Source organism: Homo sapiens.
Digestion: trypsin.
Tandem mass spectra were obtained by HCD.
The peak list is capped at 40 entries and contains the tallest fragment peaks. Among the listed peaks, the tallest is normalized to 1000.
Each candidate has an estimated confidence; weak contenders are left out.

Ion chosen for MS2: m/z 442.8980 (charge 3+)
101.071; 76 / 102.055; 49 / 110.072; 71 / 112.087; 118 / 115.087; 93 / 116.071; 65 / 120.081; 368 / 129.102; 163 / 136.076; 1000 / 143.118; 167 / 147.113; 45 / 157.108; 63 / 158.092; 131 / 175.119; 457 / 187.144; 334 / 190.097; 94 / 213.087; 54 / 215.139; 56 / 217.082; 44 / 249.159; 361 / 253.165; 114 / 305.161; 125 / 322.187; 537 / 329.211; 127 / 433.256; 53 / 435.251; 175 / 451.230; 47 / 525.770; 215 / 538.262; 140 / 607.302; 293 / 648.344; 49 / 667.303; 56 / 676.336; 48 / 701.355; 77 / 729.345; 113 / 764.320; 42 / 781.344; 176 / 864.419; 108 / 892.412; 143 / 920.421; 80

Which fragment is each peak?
{"Imm-Y": 136.076, "y2+": 322.187, "y1+": 175.119, "Imm-F": 120.081, "a2+": 249.159, "y9++": 607.302, "y8++": 525.770, "y6+": 781.344, "y4+": 538.262, "y1-NH3+": 158.092, "y2-NH3+": 305.161, "Imm-R-NH3": 112.087, "y7-NH3+": 920.421, "y1-H2O+": 157.108, "y5+": 667.303, "int YLR": 433.256, "Imm-E": 102.055, "y3+": 451.230, "int ES": 217.082, "y6-NH3+": 764.320}

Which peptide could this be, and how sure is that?
* IYLRNESEFR | 0.99